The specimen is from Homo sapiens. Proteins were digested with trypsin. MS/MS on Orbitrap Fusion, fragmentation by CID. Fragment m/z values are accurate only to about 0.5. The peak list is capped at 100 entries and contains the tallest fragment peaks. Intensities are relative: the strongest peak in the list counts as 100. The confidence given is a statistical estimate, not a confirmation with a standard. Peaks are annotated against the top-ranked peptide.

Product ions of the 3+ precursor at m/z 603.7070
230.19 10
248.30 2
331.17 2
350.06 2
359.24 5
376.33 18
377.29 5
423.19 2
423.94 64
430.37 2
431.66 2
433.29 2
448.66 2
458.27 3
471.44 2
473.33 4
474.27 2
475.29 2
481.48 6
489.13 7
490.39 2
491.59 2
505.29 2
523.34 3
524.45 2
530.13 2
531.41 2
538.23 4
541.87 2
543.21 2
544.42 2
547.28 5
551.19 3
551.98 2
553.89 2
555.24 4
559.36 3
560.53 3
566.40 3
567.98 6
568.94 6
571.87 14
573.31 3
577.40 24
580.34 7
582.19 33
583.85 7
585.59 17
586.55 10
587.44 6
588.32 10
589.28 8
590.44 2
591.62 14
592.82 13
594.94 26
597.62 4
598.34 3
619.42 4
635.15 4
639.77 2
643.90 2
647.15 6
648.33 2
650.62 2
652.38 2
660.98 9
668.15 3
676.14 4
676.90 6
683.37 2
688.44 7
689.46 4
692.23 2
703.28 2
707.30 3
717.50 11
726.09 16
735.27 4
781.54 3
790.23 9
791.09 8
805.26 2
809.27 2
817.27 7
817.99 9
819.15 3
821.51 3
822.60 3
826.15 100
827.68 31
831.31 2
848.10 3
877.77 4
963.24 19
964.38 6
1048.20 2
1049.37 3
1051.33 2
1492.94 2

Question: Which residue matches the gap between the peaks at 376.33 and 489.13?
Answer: gap=112.80; residue=leucine or isoleucine (L/I); residue mass=113.08

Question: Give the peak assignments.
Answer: y_1 376.33 | y_2 489.13 | y_6²⁺ 619.42 | y_8²⁺ 726.09 | b_2 458.27 | b_3 571.87 | b_4 735.27 | b_6 963.24 | b_7²⁺ 660.98 | b_8²⁺ 717.50 | y_1+i 377.29 | b_6+i 964.38

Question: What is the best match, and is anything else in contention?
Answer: [+229.1629]-EVNYIDK[+229.1629]IK[+229.1629], secure